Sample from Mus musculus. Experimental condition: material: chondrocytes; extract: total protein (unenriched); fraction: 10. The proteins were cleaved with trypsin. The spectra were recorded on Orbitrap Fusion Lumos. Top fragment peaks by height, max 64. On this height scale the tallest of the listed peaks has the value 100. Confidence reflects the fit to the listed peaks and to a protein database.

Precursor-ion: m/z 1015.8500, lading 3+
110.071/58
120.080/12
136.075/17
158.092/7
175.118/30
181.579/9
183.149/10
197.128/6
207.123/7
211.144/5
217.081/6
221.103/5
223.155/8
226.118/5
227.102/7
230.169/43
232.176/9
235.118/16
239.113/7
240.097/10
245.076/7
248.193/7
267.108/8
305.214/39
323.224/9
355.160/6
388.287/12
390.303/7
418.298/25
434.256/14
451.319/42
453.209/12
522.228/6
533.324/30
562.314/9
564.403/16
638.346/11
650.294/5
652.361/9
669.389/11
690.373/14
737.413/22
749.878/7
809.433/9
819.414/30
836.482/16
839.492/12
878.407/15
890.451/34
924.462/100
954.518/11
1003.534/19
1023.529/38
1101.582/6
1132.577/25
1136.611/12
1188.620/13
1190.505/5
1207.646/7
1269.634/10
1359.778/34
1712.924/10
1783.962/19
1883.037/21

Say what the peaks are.
immonium H: 110.071
immonium F: 120.080
tag ion: 305.214
a1: 390.303
b1: 418.298
y1: 451.319
internal PEGTH: 522.228
b2: 533.324
y2-NH3: 652.361
y2: 669.389
b4: 809.433
y4: 839.492
b5: 924.462
y5: 954.518
b6: 1023.529
y6: 1101.582
b7: 1136.611
y7: 1188.620
b8: 1207.646

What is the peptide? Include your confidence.
(tmtpro)-IDFEDVIAEPEGTHSFDGIW(diox)K(tmtpro)
Confidence: 90%
Other candidates: none close

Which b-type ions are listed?
b1, b2, b4, b5, b6, b7 and b8.

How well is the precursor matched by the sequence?
The calculated m/z comes out at 1015.8494, for an error of +0.6 ppm.